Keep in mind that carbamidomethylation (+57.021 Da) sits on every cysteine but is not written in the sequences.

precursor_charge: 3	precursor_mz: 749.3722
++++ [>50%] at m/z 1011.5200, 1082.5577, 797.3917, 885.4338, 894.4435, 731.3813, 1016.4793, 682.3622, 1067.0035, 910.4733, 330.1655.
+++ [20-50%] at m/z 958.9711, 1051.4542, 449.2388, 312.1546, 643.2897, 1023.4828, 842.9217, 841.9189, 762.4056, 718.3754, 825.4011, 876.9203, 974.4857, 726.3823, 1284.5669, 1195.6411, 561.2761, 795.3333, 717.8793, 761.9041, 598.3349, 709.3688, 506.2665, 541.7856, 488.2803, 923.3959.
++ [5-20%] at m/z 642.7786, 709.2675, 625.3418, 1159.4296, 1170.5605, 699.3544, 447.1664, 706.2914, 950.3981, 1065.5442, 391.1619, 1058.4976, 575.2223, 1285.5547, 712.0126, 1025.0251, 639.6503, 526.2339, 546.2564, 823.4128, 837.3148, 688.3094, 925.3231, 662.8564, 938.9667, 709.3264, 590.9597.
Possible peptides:
1. LTDFSCAQQIATIDGHNINK - 99%
PTMs: only the fixed ones
Molecular formula: C95H152N28O33S
Precursor mass error: +6.7 ppm
Backbone bonds with an ion: 16 of 19
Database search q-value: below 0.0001
Residues the ladder does not order: N17-K20
Annotation:
  312.1546 b3-H2O
  330.1655 b3
  447.1664 SCAQ internal
  488.2803 y4
  506.2665 y9++
  541.7856 y10++
  546.2564 b5-H2O
  625.3418 y5
  639.6503 y17+++
  682.3622 y6
  706.2914 b6-H2O
  726.3823 y13++
  761.9041 y14++
  762.4056 y14++ isotope
  795.3333 b7
  797.3917 y7
  841.9189 y15++
  876.9203 y16-NH3++
  885.4338 y16++
  910.4733 y8
  923.3959 b8
  958.9711 y17++
  1011.5200 y9
  1016.4793 y18++
  1051.4542 b9
  1058.4976 y19-NH3++
  1067.0035 y19++
  1082.5577 y10
  1195.6411 y11

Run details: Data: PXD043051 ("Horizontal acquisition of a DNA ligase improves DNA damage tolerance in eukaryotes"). The sample was obtained from Adineta vaga. Sample conditions: material: whole animal soluble protein extract. Enzyme used for proteolysis: trypsin. Recorded on timsTOF Pro.